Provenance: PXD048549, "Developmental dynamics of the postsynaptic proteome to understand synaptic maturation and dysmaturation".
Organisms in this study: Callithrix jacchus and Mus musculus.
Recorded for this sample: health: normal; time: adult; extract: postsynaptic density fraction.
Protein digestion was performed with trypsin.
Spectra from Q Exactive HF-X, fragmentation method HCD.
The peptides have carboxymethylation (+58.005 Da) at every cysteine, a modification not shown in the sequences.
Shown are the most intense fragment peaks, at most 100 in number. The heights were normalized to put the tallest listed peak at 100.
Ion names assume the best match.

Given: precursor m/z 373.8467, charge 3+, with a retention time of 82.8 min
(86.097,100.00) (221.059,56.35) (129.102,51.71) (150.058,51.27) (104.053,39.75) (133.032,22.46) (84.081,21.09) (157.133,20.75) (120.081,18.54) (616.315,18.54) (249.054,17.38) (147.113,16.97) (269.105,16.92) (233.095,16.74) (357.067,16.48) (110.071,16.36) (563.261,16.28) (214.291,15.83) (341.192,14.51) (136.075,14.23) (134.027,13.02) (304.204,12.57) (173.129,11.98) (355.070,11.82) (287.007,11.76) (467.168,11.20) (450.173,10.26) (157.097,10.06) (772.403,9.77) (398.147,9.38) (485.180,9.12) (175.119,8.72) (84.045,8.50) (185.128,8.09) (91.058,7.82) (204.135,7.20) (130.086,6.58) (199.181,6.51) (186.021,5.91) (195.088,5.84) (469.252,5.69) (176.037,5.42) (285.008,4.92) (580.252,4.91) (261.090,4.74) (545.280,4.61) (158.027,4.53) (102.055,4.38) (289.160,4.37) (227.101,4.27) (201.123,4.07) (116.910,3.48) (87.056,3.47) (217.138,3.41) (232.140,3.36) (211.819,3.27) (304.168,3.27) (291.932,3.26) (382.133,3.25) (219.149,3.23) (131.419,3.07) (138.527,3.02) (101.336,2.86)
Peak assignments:
147.113	y1 +K
204.135	y2 +G
341.192	y3 +H
469.252	y4 +Q
616.315	y5 +F
772.403	y7 +GV
249.054	b2 +SC
129.102	y1-H2O
130.086	y1-NH3
221.059	a2
304.168	int(GVF)
84.045	imm Q-NH3
84.081	imm K-NH3
110.071	imm H
120.081	imm F
Proposed peptide: SCVGVFQHGK
Reliability: 0.98
Could also be: n/a
Elemental formula: C48H74N14O15S
Error: +0.3 ppm
Explained intensity: 32%
Cleavages seen: 7 of 9
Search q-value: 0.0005
Specificity: one end was not made by the enzyme
Stretches of unproven order: S1-C2, G4-V5